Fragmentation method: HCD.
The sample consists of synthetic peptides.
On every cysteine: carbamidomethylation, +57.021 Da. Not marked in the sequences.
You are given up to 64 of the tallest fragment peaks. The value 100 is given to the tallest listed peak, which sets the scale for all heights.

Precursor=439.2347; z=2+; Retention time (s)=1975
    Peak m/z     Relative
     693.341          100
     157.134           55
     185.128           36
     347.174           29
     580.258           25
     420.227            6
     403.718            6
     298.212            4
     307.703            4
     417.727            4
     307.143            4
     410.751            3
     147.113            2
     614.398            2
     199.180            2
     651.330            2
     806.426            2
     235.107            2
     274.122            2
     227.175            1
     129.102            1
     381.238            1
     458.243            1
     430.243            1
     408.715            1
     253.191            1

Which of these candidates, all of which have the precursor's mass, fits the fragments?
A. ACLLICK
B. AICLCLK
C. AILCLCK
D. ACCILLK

AILCLCK, candidate C. b and y ion matches: 6 for A, 8 for B, 11 for C and 3 for D.

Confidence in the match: 99%
Identified fragments: 129.102 is y1-18, 147.113 is y1, 157.134 is a2, 185.128 is b2, 199.180 is int(IL-28), 227.175 is int(IL), 274.122 is int(LC), 298.212 is b3, 307.143 is y2, 347.174 is y5^2, 403.718 is y6^2, 420.227 is y3, 458.243 is b4, 580.258 is y4, 693.341 is y5, 806.426 is y6